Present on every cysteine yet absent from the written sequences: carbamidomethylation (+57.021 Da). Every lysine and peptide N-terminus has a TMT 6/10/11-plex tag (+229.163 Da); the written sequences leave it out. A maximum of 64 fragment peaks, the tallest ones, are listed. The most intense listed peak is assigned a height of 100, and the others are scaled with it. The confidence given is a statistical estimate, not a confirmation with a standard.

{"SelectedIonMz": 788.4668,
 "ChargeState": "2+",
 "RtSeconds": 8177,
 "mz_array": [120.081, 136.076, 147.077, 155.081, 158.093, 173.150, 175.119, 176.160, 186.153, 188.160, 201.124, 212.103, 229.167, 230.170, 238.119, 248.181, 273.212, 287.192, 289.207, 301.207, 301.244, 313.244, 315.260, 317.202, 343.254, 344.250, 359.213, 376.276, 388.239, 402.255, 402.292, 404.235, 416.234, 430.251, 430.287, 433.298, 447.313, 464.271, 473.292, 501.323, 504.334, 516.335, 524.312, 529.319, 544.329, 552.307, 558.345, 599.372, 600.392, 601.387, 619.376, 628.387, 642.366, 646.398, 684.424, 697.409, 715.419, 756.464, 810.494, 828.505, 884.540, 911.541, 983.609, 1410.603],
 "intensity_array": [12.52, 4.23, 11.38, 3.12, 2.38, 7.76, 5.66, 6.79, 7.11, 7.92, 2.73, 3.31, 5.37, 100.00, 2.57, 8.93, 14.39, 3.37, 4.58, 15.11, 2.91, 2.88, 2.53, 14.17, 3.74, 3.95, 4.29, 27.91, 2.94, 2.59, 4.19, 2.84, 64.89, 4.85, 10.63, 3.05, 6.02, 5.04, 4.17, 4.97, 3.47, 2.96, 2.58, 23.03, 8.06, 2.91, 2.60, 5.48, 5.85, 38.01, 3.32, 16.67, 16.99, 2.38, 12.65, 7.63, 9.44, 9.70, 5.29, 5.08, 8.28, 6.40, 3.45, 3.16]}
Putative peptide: ADLVSLM(+15.99)PGAK
Est. probability: 0.99
Modified residues: oxidation on M7
Precursor mass error: +5.3 ppm
Share of listed intensity explained: 67%
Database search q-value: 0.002
Stretches of unproven order: none
Fragment assignments:
376.276  y1
447.313  y2
504.334  y3
601.387  y4
524.312  y8^2+
301.207  b1
416.234  b2
529.319  b3
628.387  b4
715.419  b5
828.505  b6
430.287  y2-17
684.424  y5-64
884.540  y7-64
983.609  y8-64
697.409  b5-18
810.494  b6-18
911.541  b7-64
273.212  a1
388.239  a2
501.323  a3
600.392  a4
756.464  parent-64^2+
155.081  int. PG
201.124  int. SL
230.170  intact tag

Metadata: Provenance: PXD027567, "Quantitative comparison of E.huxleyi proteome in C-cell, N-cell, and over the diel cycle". Taxonomy: Emiliania huxleyi. Protease for the digest: trypsin. Peptides were fragmented with HCD and the spectra were recorded on Q Exactive HF.